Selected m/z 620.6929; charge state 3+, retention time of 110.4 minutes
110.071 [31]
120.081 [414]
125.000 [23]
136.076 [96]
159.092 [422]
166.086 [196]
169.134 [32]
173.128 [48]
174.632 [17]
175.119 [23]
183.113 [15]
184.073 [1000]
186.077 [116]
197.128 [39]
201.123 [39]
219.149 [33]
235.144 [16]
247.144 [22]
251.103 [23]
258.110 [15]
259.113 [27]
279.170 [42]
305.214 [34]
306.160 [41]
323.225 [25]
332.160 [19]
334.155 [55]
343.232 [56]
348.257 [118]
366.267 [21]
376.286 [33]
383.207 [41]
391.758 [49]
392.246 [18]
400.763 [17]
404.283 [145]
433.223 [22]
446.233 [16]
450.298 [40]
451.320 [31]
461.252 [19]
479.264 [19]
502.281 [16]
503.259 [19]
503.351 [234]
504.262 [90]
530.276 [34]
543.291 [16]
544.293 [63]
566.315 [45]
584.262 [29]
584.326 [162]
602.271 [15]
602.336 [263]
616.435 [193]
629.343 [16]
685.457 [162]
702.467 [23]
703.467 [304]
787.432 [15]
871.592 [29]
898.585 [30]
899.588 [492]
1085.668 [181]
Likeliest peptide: (+304.21)-VVLSPVWFVYSLF
Estimated probability: 99%
Not ruled out: n/a
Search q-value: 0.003
From protein: NADH-cytochrome b5 reductase 3 (Cyb5r3, P20070)
Protein positions: 11-23
Species: Rattus norvegicus
Precursor neutral mass: 1859.057 Da
Specificity: one end was not made by the enzyme
Order not shown by the fragments: P5-V6, F8-S11
Peaks accounted for:
120.081 → immonium F
136.076 → immonium Y
159.092 → immonium W
166.086 → y1
169.134 → internal-PV-28
173.128 → internal-LS-28
183.113 → internal-LS-18
197.128 → internal-PV
201.123 → internal-LS
219.149 → internal-FV-28
247.144 → internal-FV
251.103 → internal-YS
279.170 → y2
305.214 → whole tag
306.160 → internal-WF-28
334.155 → internal-WF
376.286 → a1
383.207 → internal-PVW
404.283 → b1
433.223 → internal-VWF
503.351 → b2
530.276 → internal-PVWF
616.435 → b3
629.343 → internal-PVWFV
685.457 → b4-18
703.467 → b4
871.592 → a6
899.588 → b6
1085.668 → b7

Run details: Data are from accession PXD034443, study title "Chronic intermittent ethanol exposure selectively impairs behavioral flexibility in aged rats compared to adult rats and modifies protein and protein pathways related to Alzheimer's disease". The sample was sourced from Rattus norvegicus. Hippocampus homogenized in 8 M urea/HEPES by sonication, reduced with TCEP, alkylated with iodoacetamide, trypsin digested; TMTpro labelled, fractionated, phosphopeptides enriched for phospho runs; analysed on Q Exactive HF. The sample: material: hippocampus; time: young adult (8 weeks old at start); tmt mix: ethanol gavage and water gavage rats; fraction: 12. Proteins were cut into peptides with trypsin. Mass spectrometer: Q Exactive HF.